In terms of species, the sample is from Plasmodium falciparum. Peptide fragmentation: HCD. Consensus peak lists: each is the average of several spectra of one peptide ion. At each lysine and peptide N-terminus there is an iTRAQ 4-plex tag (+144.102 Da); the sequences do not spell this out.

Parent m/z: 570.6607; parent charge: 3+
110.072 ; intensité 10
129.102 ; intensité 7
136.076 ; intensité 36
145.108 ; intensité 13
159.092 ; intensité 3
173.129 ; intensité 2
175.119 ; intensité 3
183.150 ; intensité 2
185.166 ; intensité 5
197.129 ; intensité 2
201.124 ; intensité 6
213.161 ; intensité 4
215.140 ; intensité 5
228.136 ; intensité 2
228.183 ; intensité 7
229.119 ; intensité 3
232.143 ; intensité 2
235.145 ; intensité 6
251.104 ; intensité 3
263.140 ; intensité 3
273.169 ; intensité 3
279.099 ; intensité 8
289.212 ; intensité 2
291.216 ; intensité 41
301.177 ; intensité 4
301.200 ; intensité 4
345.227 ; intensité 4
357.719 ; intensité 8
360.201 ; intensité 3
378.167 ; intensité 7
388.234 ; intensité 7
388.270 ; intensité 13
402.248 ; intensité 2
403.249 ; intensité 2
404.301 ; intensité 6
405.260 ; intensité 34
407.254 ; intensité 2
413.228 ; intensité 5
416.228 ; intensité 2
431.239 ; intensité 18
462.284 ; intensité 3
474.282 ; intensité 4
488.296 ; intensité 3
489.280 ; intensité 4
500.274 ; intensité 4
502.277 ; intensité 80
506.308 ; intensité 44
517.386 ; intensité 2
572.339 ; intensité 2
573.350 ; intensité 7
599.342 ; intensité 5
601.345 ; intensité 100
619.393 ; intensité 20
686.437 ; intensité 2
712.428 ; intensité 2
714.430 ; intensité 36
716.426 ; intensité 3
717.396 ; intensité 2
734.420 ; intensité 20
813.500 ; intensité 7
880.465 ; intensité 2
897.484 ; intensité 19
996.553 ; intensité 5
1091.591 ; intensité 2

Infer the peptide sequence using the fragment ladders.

A precursor at m/z 570.6607 with charge 3+ means a neutral mass of 1708.960 Da.

The y series goes from the C-terminus, and its starting value is water plus a proton (19.018):
y1 291.216: +272.198 = K(+144.10)
y2 405.260: +114.044 = N
y3 506.308: +101.048 = T
y4 619.393: +113.085 = L/I
y5 734.420: +115.027 = D
y6 897.484: +163.064 = Y
y7 996.553: +99.069 = V
MH+ exceeds the last y ion by 713.41, corresponding to a stretch that the mass alone does not identify

With a proton (1.007) as the starting point, the b ladder from the N-terminus reads:
b? 273.169: +272.162 = a gap that fits Q, or A + G, after taking off the terminal +144.10 (order open)
b? 360.201: +87.032 = S
b? 431.239: +71.038 = A
b? 502.277: +71.038 = A
b? 601.345: +99.068 = V
b? 714.430: +113.085 = L/I
b? 813.500: +99.070 = V
b? 1091.591: +278.091 = a gap that fits D + Y, or F + M, or M + M(+15.99) (order open)

Partial sequence: [272.162 Da]SAAVLVYDLTNK. Each L may be isoleucine.

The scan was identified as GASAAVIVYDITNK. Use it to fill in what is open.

272.162 = (itraq4)-GA (calculated 272.161)
Total: 1708.960 Da calculated, 1708.960 Da from the precursor.

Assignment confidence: confident
Ion assignments: 601.345 b6; 502.277 b5; 506.308 y3; 291.216 y1; 714.430 b7; 136.076 Y immonium; 405.260 y2; 619.393 y4; 734.420 y5; 897.484 y6; 431.239 b4; 145.108 tag ion; 279.099 int YD; 388.234 y2-NH3; 378.167 int VYD; 573.350 a6; 813.500 b8; 201.124 int DI-CO; 235.145 int VY-CO; 185.166 int VI-CO; 996.553 y7; 413.228 b4-H2O; 215.140 int IT; 474.282 a5; 213.161 int VI; 489.280 y3-NH3; 360.201 b3; 273.169 b2; 251.104 int YD-CO; 263.140 int VY; 229.119 int DI; 488.296 y3-H2O; 686.437 a7; 403.249 a4; 880.465 y6-NH3; 717.396 y5-NH3; 197.129 int IT-H2O; 1091.591 b10